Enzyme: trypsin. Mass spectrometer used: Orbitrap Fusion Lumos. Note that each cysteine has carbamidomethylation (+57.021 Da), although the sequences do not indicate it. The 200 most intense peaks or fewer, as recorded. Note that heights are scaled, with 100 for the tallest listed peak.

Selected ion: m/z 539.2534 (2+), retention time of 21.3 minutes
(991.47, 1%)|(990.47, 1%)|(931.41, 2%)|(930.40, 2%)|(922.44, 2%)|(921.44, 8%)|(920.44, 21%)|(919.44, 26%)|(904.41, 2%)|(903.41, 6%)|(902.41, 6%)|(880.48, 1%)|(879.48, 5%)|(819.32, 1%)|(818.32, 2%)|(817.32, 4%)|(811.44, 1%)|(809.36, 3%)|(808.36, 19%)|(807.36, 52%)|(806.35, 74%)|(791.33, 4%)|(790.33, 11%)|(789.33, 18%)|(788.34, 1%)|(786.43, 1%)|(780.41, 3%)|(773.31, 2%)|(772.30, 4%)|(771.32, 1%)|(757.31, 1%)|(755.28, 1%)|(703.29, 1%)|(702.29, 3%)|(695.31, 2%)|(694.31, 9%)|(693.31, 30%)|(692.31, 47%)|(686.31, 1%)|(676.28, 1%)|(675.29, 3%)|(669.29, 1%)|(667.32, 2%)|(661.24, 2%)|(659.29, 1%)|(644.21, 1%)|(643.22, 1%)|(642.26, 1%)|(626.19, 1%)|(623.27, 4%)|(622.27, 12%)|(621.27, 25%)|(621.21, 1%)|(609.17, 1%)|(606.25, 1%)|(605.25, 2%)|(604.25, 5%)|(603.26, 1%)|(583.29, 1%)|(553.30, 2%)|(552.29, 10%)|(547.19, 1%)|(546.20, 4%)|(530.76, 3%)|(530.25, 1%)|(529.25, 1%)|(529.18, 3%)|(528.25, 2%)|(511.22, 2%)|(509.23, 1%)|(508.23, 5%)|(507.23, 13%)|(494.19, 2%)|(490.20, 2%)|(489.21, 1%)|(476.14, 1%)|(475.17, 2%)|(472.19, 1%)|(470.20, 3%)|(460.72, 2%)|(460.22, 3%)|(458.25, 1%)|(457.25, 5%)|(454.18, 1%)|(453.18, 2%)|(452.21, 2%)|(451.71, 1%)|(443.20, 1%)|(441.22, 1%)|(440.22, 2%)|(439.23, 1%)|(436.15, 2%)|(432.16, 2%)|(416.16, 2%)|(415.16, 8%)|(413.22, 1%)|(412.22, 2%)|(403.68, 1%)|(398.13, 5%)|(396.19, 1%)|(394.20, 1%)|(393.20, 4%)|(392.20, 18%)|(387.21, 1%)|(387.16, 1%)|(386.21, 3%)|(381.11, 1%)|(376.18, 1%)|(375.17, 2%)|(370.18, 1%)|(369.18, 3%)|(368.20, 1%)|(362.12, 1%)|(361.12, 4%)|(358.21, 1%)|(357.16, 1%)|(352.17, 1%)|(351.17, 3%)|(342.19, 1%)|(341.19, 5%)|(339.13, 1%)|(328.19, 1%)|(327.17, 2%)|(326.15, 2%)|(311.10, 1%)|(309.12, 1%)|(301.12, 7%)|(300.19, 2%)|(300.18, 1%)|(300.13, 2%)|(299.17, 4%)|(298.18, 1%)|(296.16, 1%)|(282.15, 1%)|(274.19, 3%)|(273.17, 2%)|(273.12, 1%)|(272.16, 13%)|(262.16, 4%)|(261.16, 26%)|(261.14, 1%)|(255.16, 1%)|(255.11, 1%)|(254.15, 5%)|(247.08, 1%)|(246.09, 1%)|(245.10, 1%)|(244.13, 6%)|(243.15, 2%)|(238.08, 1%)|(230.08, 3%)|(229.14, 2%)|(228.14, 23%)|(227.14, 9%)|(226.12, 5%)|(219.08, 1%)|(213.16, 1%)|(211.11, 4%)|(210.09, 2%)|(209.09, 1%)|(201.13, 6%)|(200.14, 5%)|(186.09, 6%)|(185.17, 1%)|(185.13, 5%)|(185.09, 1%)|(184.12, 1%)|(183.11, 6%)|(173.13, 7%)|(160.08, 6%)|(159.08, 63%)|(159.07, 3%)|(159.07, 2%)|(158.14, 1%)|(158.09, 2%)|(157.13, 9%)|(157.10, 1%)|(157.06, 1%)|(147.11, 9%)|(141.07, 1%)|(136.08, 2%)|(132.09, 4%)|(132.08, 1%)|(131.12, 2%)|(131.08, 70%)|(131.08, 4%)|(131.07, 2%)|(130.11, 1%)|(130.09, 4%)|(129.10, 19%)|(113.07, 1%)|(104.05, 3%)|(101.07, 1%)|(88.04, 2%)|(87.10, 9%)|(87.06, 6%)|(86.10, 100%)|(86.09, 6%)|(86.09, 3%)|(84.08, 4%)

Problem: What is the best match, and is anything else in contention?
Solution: SALNANDMNK
Probability correct: 99%

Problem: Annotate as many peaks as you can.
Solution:
84.08,K-NH3 immonium
86.10,L/I immonium
87.06,N immonium
87.10,L/I immonium isotope
88.04,D immonium
104.05,M immonium
129.10,y1-H2O
130.09,y1-NH3
130.11,y1-H2O isotope
131.08,a2
132.09,a2 isotope
141.07,b2-H2O
147.11,y1
157.13,internal-AL-CO
158.09,internal-NA-CO
158.14,internal-AL-CO isotope
159.08,b2
160.08,b2 isotope
185.13,internal-AL
186.09,internal-NA
200.14,internal-LN-CO
219.08,internal-DM-CO
228.14,internal-LN
229.14,internal-LN isotope
230.08,internal-ND
243.15,y2-H2O
244.13,y2-NH3
246.09,internal-MN
247.08,internal-DM
254.15,b3-H2O
255.16,b3-H2O isotope
261.16,y2
262.16,y2 isotope
272.16,b3
273.17,b3 isotope
299.17,internal-ALN
300.13,internal-NAN
300.18,internal-ALN isotope
301.12,internal-AND
358.21,a4
361.12,internal-NDM
362.12,internal-NDM isotope
368.20,b4-H2O
369.18,b4-NH3
370.18,b4-NH3 isotope
375.17,y3-NH3
386.21,b4
387.21,b4 isotope
392.20,y3
393.20,y3 isotope
403.68,y7++
413.22,internal-LNAN
415.16,internal-NAND
416.16,internal-NAND isotope
432.16,internal-ANDM
439.23,b5-H2O
440.22,b5-NH3
441.22,b5-NH3 isotope
451.71,y8-NH3++
457.25,b5
458.25,b5 isotope
460.22,y8++
460.72,y8++ isotope
475.17,internal-NDMN
489.21,y4-H2O
490.20,y4-NH3
507.23,y4
508.23,y4 isotope
509.23,y4 2nd isotope
603.26,y5-H2O
604.25,y5-NH3
605.25,y5-NH3 isotope
606.25,y5-NH3 2nd isotope
621.27,y5
622.27,y5 isotope
623.27,y5 2nd isotope
669.29,b7-NH3
675.29,y6-NH3
676.28,y6-NH3 isotope
686.31,b7
692.31,y6
693.31,y6 isotope
694.31,y6 2nd isotope
695.31,y6 3rd isotope
788.34,y7-H2O
789.33,y7-NH3
790.33,y7-NH3 isotope
791.33,y7-NH3 2nd isotope
806.35,y7
807.36,y7 isotope
808.36,y7 2nd isotope
809.36,y7 3rd isotope
902.41,y8-NH3
903.41,y8-NH3 isotope
904.41,y8-NH3 2nd isotope
919.44,y8
920.44,y8 isotope
921.44,y8 2nd isotope
922.44,y8 3rd isotope
990.47,y9
991.47,y9 isotope

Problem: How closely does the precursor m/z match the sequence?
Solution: Error +0.2 ppm vs. calculated m/z 539.2533.

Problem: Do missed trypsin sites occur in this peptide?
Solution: No missed cleavages.